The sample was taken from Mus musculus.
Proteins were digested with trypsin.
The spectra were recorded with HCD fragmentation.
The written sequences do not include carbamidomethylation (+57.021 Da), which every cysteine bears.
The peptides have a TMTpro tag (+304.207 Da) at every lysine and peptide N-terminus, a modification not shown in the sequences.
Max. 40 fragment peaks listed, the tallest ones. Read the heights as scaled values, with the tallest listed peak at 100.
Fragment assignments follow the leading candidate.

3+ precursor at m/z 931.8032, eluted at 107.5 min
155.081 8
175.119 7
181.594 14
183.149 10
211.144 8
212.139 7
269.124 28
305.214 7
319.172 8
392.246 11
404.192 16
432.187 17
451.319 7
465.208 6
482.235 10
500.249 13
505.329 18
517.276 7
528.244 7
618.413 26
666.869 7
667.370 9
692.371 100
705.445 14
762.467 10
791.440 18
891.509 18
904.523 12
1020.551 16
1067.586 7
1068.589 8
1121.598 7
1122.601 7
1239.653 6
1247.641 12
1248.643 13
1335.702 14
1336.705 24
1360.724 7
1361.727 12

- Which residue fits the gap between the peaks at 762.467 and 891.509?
  The step is 129.042; glutamate (E) has residue mass 129.043 and matches it.

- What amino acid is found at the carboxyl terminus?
  Arginine [R].

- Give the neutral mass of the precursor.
  2792.388 Da. Working: subtract the proton mass 1.00728 from the m/z, then multiply by 3.

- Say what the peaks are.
  175.119 y1; 319.172 y3; 482.235 y4; 692.371 y6; 791.440 y7; 904.523 y8; 1067.586 y9; 1335.702 y12; 392.246 b1; 505.329 b2; 618.413 b3; 705.445 b4; 762.467 b5; 891.509 b6; 1020.551 b7; 1121.598 b8; 465.208 y4-NH3; 1247.641 b10-H3PO4; 1360.724 b11-H3PO4; 155.081 PG internal; 183.149 LP-CO internal; 211.144 LP internal; 269.124 PGN internal; 432.187 PGNY internal; 305.214 tag ion; 1068.589 y9+i; 1122.601 b8+i; 1248.643 b10-H3PO4+i; 1361.727 b11-H3PO4+i

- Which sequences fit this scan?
  SLLSGEETGS[Phospho]LPGNYLVPIYSGR
Reliability: 98%

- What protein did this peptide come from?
  Myomesin-1 (Myom1, Q62234), residues 133 to 155.

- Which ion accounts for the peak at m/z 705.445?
  m/z: 705.445 | Ion: b4 | Description: the first 4 residues (SLLS), charge 1+

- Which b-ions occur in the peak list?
  b1, b2, b3, b4, b5, b6, b7 and b8.

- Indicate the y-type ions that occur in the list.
  y1, y3, y4, y6, y7, y8, y9 and y12.